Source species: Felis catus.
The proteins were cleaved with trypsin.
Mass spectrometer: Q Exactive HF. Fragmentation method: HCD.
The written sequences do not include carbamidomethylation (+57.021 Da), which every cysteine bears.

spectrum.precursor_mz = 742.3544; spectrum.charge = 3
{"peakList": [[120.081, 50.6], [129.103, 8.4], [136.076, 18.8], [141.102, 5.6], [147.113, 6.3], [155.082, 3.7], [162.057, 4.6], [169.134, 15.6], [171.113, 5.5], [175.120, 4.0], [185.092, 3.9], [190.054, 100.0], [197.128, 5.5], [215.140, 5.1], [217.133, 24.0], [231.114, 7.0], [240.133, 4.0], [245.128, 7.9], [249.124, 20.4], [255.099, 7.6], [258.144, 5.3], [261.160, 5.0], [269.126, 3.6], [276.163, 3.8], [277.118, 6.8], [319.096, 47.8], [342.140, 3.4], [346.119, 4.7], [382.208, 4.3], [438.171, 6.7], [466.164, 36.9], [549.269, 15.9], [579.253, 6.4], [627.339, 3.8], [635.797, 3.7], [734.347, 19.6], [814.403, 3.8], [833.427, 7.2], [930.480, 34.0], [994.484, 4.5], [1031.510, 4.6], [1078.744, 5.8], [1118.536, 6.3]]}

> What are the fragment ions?
147.113: y1+ +K, 549.269: y4+ +CLE, 734.347: y6+ +GQ, 833.427: y7+ +V, 930.480: y8+ +P, 1031.510: y9+ +T, 1118.536: y10+ +S, 190.054: b1+ +(+42.01)-M(+15.99), 319.096: b2+ +E, 466.164: b3+ +F, 579.253: b4+ +L, 129.103: y1-H2O+, 258.144: y2-H2O+, 255.099: b2-CH4SO+, 162.057: a1+, 438.171: a3+, 169.134: int(PV-CO), 171.113: int(LG), 197.128: int(PV), 217.133: int(PF-CO), 245.128: int(PF), 249.124: int(EF-CO), 261.160: int(FL), 269.126: int(GNP), 277.118: int(EF), 346.119: int(GQC), 382.208: int(LGNP), 120.081: immonium F

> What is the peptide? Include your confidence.
(+42.01)-M(+15.99)EFLLGNPFSTPVGQCLEK
Conf.: 99%

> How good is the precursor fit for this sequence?
The theoretical value, m/z 742.3588, yields a relative error of -5.9 ppm.

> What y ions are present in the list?
y1, y4, y6, y7, y8, y9 and y10.

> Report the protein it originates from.
Target of myb1 like 2 membrane trafficking protein (TOM1L2, A0ABI8AER0), residues 1 to 19.